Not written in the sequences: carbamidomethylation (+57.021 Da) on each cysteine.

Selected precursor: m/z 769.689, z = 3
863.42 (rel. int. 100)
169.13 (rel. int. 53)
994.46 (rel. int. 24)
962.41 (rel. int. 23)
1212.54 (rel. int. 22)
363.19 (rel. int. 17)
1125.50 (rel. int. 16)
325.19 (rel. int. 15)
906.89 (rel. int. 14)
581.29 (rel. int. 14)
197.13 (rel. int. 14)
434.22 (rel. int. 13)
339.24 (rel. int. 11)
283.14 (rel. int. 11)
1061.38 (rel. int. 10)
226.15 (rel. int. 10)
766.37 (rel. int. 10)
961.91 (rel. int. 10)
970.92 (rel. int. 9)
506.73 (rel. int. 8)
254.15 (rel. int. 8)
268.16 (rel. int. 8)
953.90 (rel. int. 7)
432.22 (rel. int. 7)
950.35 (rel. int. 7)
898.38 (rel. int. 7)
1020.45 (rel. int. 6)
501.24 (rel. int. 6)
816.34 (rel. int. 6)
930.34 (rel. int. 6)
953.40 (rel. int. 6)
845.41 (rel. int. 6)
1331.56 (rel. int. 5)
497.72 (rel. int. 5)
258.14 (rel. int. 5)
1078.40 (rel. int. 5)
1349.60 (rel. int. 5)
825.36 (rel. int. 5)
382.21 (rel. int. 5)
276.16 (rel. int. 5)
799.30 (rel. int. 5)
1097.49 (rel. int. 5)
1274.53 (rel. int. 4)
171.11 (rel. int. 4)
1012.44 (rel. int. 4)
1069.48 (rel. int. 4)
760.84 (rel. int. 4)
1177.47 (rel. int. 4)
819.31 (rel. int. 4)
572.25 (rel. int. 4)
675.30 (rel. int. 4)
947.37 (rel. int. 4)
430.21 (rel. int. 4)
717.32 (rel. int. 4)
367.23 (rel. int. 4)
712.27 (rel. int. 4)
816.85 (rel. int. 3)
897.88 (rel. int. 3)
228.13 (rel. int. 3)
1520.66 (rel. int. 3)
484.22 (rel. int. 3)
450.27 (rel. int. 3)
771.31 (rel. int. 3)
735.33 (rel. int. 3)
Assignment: LGPVQYEGNHSMMPGQFASEK (very high)
Modified residues: none; Explained intensity: 79%; Cleavages seen: 17 of 20; Neutral mass: 2306.045 Da; Residues whose order the peaks leave open: G8-N9, G15-Q16, E20-K21
Fragment assignments: 863.42 y8; 169.13 internal-PV-CO; 994.46 y9; 962.41 y17-NH3++; 1212.54 y11; 363.19 y3; 1125.50 y10; 325.19 internal-PVQ; 906.89 y16++; 581.29 y5; 197.13 internal-PV; 434.22 y4; 339.24 a4; 283.14 internal-PGQ; 766.37 y7; 961.91 y17-H2O++; 970.92 y17++; 254.15 internal-GPV; 268.16 b3; 432.22 y8++; 898.38 y16-NH3++; 1020.45 y18++; 501.24 internal-PGQFA; 845.41 y8-H2O; 258.14 y2-H2O; 1349.60 y12; 825.36 y15++; 382.21 internal-GPVQ; 276.16 y2; 1097.49 y20++; 171.11 b2; 760.84 y14++; 675.30 y12++; 430.21 internal-PGQF; 367.23 b4; 816.85 y15-NH3++; 897.88 y16-H2O++; 228.13 internal-VQ; 1520.66 y14

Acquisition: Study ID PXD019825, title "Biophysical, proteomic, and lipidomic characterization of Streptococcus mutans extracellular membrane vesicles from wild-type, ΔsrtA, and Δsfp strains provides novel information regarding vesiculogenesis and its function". The sample was prepared from Streptococcus mutans serotype C. Experimental condition: material: cytoplasmic membrane; medium: Terleckyj defined medium; genotype: srtA deletion. Peptides were generated by digestion with trypsin. What were the spectra measured on? Q Exactive HF.